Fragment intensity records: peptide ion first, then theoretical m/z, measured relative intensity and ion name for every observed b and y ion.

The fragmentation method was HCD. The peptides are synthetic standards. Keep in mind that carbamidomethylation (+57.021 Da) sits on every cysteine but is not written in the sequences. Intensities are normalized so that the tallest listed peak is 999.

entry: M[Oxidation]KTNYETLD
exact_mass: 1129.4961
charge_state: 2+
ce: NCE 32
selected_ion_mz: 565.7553
Mz: [884.382, 247.129, 783.334, 654.292, 134.045, 276.138, 442.695, 491.228]
h: [999, 749, 580, 344, 329, 217, 182, 175]
ann: ["b7", "y2", "b6", "b5", "y1", "b2", "b7²⁺", "b4"]

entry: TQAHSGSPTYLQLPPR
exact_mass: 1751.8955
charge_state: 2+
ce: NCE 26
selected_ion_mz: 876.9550
Mz: [369.224, 1315.700, 726.883, 1084.615, 1228.668, 762.402, 669.295, 1384.686, 438.210, 525.242, 1271.601, 482.309, 1171.647, 826.431, 301.151, 1452.759, 723.451, 230.114, 582.263]
h: [999, 896, 886, 851, 755, 714, 610, 568, 548, 467, 141, 137, 135, 125, 113, 100, 99, 94, 85]
ann: ["y3", "y12", "y13²⁺", "y9", "y11", "y14²⁺", "b7", "b13", "b4", "b5", "b12", "y4", "y10", "y15²⁺", "b3", "y13", "y6", "b2", "b6"]

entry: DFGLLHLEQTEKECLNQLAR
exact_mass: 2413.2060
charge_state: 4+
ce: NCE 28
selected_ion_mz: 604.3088
Mz: [718.044, 623.648, 661.342, 263.103, 866.438, 934.968, 487.299, 601.342, 359.240, 320.124, 566.301, 699.037, 745.375, 642.317, 706.364, 874.456, 175.119, 681.346, 809.896, 246.156, 1003.499, 630.822, 714.426, 433.208]
h: [999, 150, 142, 129, 104, 77, 76, 72, 60, 59, 54, 53, 53, 47, 46, 45, 43, 42, 42, 39, 26, 16, 16, 11]
ann: ["y18³⁺", "y15³⁺", "y16³⁺", "b2", "y14²⁺", "y15²⁺", "y4", "y5", "y3", "b3", "y9²⁺", "y17³⁺", "y12²⁺", "b11²⁺", "b12²⁺", "y7", "y1", "y11²⁺", "y13²⁺", "y2", "y8", "y10²⁺", "y6", "b4"]

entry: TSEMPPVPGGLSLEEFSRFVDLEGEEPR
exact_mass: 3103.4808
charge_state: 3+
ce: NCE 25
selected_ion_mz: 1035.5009
Mz: [1328.666, 1182.079, 318.130, 1280.140, 742.344, 829.405, 449.170, 272.172, 189.087, 1394.187, 546.223, 1231.614, 587.278, 1395.682, 1133.553, 1105.042, 401.214, 175.119, 1076.531, 1266.640]
h: [999, 782, 531, 391, 165, 145, 130, 125, 78, 57, 42, 41, 41, 25, 24, 23, 23, 22, 17, 12]
ann: ["y24²⁺", "y21²⁺", "b3", "y23²⁺", "b7", "y7", "b4", "y2", "b2", "y25²⁺", "b5", "y22²⁺", "y5", "b14", "y20²⁺", "y19²⁺", "y3", "y1", "y18²⁺", "b13"]

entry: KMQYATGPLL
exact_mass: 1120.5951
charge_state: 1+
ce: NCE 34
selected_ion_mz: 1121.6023
Mz: [622.302, 723.349, 780.371, 551.265, 388.201, 342.239, 990.508, 399.260, 500.308, 260.143, 734.408, 877.424, 571.345, 862.467, 245.186]
h: [999, 704, 584, 578, 463, 459, 419, 250, 241, 191, 130, 99, 96, 73, 62]
ann: ["b5", "b6", "b7", "b4", "b3", "y3", "b9", "y4", "y5", "b2", "y7", "b8", "y6", "y8", "y2"]

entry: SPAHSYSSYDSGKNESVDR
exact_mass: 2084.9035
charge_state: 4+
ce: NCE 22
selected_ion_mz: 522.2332
Mz: [553.757, 496.244, 635.289, 678.805, 817.348, 548.223, 722.321, 423.862, 452.728, 634.614, 730.315, 666.964, 476.246, 643.283, 365.661, 389.214, 322.145, 719.332, 409.177, 490.709, 290.146, 805.840, 175.119, 452.872, 393.188, 481.883, 605.289, 591.739, 480.220, 369.507, 185.092, 980.411, 566.573, 536.237, 684.297, 537.562, 1367.586]
h: [999, 497, 399, 214, 172, 164, 148, 128, 124, 95, 86, 84, 75, 72, 66, 50, 46, 44, 41, 39, 38, 29, 29, 29, 25, 25, 24, 21, 20, 20, 18, 18, 16, 13, 12, 12, 11]
ann: ["y10²⁺", "y9²⁺", "y11²⁺", "y12²⁺", "b8", "b10²⁺", "y13²⁺", "y11³⁺", "y8²⁺", "y17³⁺", "b7", "y18³⁺", "y4", "b6", "b7²⁺", "y3", "b6²⁺", "y6", "b8²⁺", "b9²⁺", "y2", "b15²⁺", "y1", "y12³⁺", "b4", "y13³⁺", "y5", "b11²⁺", "b5", "y10³⁺", "b2", "b9", "b16³⁺", "y14³⁺", "b13²⁺", "b15³⁺", "b13"]

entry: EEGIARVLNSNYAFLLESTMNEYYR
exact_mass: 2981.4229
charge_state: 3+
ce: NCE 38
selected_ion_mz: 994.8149
Mz: [1063.451, 175.119, 1192.494, 1305.578, 1183.607, 673.839, 501.246, 976.419, 875.372, 338.182, 744.331, 1417.707, 592.307, 755.405, 1564.775, 982.532, 1069.564, 630.288, 656.336, 868.489, 316.114, 259.092, 1346.670, 709.357]
h: [999, 951, 911, 654, 482, 473, 423, 408, 372, 338, 323, 311, 297, 275, 250, 221, 214, 199, 180, 179, 145, 137, 135, 131]
ann: ["y8", "y1", "y9", "y10", "b11", "b12²⁺", "y3", "y7", "y6", "y2", "y5", "b13", "b11²⁺", "b7", "b14", "b9", "b10", "y4", "b6", "b8", "b3", "b2", "b12", "b13²⁺"]

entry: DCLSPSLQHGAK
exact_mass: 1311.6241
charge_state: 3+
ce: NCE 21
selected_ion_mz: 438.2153
Mz: [462.749, 419.233, 519.291, 276.065, 837.458, 389.149, 740.405, 540.289, 370.706, 476.181, 653.373, 412.230, 599.306, 275.171, 147.113, 924.490, 327.190, 660.266]
h: [999, 915, 787, 423, 117, 70, 56, 46, 42, 41, 34, 30, 22, 19, 15, 7, 6, 6]
ann: ["y9²⁺", "y8²⁺", "y10²⁺", "b2", "y8", "b3", "y7", "y5", "y7²⁺", "b4", "y6", "y4", "y11²⁺", "y3", "y1", "y9", "y6²⁺", "b6"]

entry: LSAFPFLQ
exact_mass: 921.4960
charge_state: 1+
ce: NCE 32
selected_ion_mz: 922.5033
Mz: [504.282, 260.160, 272.160, 516.282, 663.350, 651.350, 419.229, 407.229, 201.123, 147.076, 776.434]
h: [999, 345, 200, 150, 139, 126, 102, 72, 70, 59, 46]
ann: ["y4", "y2", "b3", "b5", "b6", "y5", "b4", "y3", "b2", "y1", "b7"]